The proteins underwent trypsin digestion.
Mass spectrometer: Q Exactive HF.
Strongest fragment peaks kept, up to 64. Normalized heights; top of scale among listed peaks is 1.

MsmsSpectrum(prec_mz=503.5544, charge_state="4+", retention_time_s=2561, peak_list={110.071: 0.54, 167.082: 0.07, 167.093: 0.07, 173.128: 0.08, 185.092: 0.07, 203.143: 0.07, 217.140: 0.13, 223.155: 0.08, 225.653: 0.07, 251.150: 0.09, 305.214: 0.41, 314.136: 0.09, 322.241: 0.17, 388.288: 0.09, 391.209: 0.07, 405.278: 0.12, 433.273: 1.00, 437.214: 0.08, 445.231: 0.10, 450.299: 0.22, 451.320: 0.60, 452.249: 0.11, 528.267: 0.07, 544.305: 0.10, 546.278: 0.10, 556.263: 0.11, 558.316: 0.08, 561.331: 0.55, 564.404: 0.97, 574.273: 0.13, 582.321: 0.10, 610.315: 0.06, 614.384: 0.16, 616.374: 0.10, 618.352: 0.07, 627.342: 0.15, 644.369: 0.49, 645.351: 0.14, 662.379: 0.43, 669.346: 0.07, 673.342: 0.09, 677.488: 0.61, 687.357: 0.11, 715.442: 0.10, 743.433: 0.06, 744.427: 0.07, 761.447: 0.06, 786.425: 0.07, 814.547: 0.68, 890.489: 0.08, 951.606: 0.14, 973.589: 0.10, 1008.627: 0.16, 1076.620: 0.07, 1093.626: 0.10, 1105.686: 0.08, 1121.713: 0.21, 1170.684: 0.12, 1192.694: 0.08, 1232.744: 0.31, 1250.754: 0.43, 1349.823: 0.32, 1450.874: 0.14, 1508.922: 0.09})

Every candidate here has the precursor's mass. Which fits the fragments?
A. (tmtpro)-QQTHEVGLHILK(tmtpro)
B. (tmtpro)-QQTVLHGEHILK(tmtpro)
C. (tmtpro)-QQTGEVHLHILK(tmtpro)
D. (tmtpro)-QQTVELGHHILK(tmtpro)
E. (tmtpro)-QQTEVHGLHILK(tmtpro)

Choice D, (tmtpro)-QQTVELGHHILK(tmtpro).

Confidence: secure
Fragment ions: {"immonium H": 110.071, "int(HI-CO)": 223.155, "int(HI)": 251.150, "cleaved tag": 305.214, "a1": 405.278, "b1": 433.273, "int(ELGH)": 437.214, "int(LGHH)": 445.231, "y1": 451.320, "b2-NH3": 544.305, "b2": 561.331, "y2": 564.404, "b3-H2O": 644.369, "b3-NH3": 645.351, "b3": 662.379, "y3": 677.488, "b4-H2O": 743.433, "b4-NH3": 744.427, "b4": 761.447, "y4": 814.547, "b5": 890.489, "y5": 951.606, "y6": 1008.627, "y7": 1121.713, "y8-H2O": 1232.744, "y8": 1250.754, "y9": 1349.823, "y10": 1450.874}